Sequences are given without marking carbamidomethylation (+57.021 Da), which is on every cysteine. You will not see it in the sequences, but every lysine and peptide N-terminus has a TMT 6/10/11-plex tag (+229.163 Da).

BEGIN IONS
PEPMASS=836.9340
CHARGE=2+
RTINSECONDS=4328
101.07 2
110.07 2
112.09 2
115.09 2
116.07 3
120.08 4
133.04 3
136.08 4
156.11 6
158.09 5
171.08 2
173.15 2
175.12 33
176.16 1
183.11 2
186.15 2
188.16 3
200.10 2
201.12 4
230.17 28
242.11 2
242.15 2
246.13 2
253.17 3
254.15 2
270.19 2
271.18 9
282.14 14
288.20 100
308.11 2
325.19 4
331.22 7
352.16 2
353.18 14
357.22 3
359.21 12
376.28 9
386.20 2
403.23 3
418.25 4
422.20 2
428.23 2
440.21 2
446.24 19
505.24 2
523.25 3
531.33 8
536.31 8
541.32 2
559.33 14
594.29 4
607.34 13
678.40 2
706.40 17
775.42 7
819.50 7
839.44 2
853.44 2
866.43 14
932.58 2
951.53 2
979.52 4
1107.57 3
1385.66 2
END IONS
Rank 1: ESIFCIQYN[+0.9840]IR (very strong)
Chemical formula: C72[13C]4H118N17[15N]O22S | Theoretical neutral mass: 1671.8493 Da | Explained intensity: 71% | Bond coverage: 10 of 10 | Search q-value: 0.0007
Fragment annotation:
288.20 y2
175.12 y1
230.17 whole tag
446.24 b2
706.40 b4
559.33 b3
866.43 b5
359.21 b1
271.18 y2-NH3
531.33 a3
331.22 a1
158.09 y1-NH3
120.08 imm. F
418.25 a2
201.12 internal SI
136.08 imm. Y
979.52 b6
403.23 y3
1107.57 b7
133.04 imm. C(cam)
101.07 imm. Q
678.40 a4
428.23 b2-H2O
112.09 imm. R-NH3
308.11 internal FC
1385.66 b9
242.15 internal IQ
386.20 y3-NH3
541.32 b3-H2O
183.11 internal SI-H2O
270.19 y2-H2O

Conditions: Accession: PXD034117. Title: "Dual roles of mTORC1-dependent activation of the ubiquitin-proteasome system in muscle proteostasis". The specimen is from Mus musculus. The sample: material: skeletal muscle. Enzyme used for proteolysis: trypsin. For these measurements the instrument was Q Exactive HF.